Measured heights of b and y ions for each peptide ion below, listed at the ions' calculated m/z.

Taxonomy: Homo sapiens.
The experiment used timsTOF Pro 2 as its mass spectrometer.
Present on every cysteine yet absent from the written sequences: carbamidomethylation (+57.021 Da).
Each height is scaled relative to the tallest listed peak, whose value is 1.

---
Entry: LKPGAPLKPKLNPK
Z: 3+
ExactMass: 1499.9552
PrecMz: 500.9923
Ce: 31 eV
peaks:
  - [517.840, 1.00, "y9++"]
  - [471.293, 0.99, "y4+"]
  - [696.440, 0.96, "y6+"]
  - [348.724, 0.91, "y6++"]
  - [824.535, 0.73, "y7+"]
  - [630.395, 0.69, "y12++"]
  - [469.313, 0.68, "y8++"]
  - [1105.709, 0.66, "y10+"]
  - [564.350, 0.62, "b6+"]
  - [581.869, 0.62, "y11++"]
  - [358.208, 0.59, "y3+"]
  - [339.221, 0.55, "b7++"]
  - [244.166, 0.51, "y2+"]
  - [396.261, 0.50, "b4+"]
  - [339.239, 0.47, "b3+"]
  - [937.619, 0.41, "y8+"]
  - [553.358, 0.32, "y10++"]
  - [1034.672, 0.30, "y9+"]
  - [599.388, 0.16, "y5+"]

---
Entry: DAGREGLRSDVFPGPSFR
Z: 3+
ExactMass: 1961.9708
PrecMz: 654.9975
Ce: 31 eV
peaks:
  - [471.741, 1.00, "b9++"]
  - [563.294, 0.95, "y5+"]
  - [782.399, 0.85, "y14++"]
  - [529.255, 0.82, "b10++"]
  - [400.194, 0.65, "b4+"]
  - [506.272, 0.59, "y4+"]
  - [330.677, 0.57, "y6++"]
  - [632.825, 0.46, "y11++"]
  - [729.360, 0.44, "b14++"]
  - [578.789, 0.32, "b11++"]
  - [428.225, 0.30, "b8++"]
  - [652.323, 0.27, "b12++"]
  - [717.878, 0.25, "y13++"]
  - [529.237, 0.15, "b5+"]
  - [660.346, 0.13, "y6+"]
  - [807.415, 0.13, "y7+"]
  - [906.483, 0.13, "y8+"]

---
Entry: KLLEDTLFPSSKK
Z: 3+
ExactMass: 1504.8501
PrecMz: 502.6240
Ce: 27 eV
peaks:
  - [449.272, 1.00, "y4+"]
  - [362.240, 0.75, "y3+"]
  - [546.325, 0.75, "y5+"]
  - [693.393, 0.64, "y6+"]
  - [275.208, 0.58, "y2+"]
  - [813.472, 0.57, "b7+"]
  - [347.200, 0.56, "y6++"]
  - [454.266, 0.56, "y8++"]
  - [599.340, 0.32, "b5+"]
  - [700.388, 0.32, "b6+"]
  - [806.477, 0.14, "y7+"]
  - [273.666, 0.13, "y5++"]

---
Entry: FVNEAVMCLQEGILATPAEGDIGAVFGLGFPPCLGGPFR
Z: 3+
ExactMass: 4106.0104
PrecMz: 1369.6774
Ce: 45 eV
peaks:
  - [476.262, 1.00, "y4+"]
  - [500.755, 0.73, "y9++"]
  - [1166.083, 0.70, "y23++"]
  - [951.406, 0.60, "b8+"]
  - [846.440, 0.44, "y16++"]
  - [1675.818, 0.41, "b15+"]
  - [1216.607, 0.34, "y24++"]
  - [1321.592, 0.34, "b11+"]
  - [1204.593, 0.33, "y11+"]
  - [1393.720, 0.33, "y28++"]
  - [1522.271, 0.33, "y30++"]
  - [687.853, 0.27, "y13++"]
  - [1308.668, 0.27, "y26++"]
  - [1620.836, 0.27, "y15+"]
  - [1252.126, 0.24, "y25++"]
  - [1000.503, 0.13, "y9+"]
  - [1147.572, 0.12, "y10+"]
  - [1491.697, 0.12, "b13+"]
  - [1604.781, 0.12, "b14+"]

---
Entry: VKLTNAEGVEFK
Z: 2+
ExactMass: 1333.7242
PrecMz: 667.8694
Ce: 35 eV
peaks:
  - [423.224, 1.00, "y3+"]
  - [579.314, 0.57, "y5+"]
  - [1188.626, 0.55, "b11+"]
  - [294.181, 0.38, "y2+"]
  - [341.255, 0.27, "b3+"]
  - [1107.568, 0.23, "y10+"]
  - [994.484, 0.21, "y9+"]
  - [779.393, 0.11, "y7+"]

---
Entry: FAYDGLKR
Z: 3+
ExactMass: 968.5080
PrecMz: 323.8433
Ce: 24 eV
peaks:
  - [473.319, 1.00, "y4+"]
  - [751.410, 0.84, "y6+"]
  - [303.214, 0.50, "y2+"]
  - [588.346, 0.20, "y5+"]
  - [416.298, 0.18, "y3+"]

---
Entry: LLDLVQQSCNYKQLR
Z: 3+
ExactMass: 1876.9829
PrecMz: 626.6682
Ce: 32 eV
peaks:
  - [342.202, 1.00, "b3+"]
  - [598.796, 0.90, "y9++"]
  - [1068.526, 0.81, "y8+"]
  - [1324.643, 0.77, "y10+"]
  - [1196.584, 0.62, "y9+"]
  - [416.262, 0.59, "y3+"]
  - [662.825, 0.59, "y10++"]
  - [712.359, 0.59, "y11++"]
  - [544.357, 0.55, "y4+"]
  - [882.957, 0.49, "y14++"]
  - [227.175, 0.45, "b2+"]
  - [821.463, 0.44, "y6+"]
  - [768.901, 0.35, "y12++"]
  - [534.766, 0.30, "y8++"]
  - [826.415, 0.30, "y13++"]
  - [491.250, 0.26, "y7++"]
  - [554.355, 0.26, "b5+"]
  - [455.286, 0.19, "b4+"]
  - [981.493, 0.18, "y7+"]
  - [707.420, 0.12, "y5+"]

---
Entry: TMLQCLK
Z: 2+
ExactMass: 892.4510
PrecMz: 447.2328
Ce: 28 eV
peaks:
  - [661.370, 1.00, "y5+"]
  - [260.197, 0.66, "y2+"]
  - [420.228, 0.57, "y3+"]
  - [474.238, 0.48, "b4+"]
  - [548.286, 0.35, "y4+"]
  - [792.411, 0.29, "y6+"]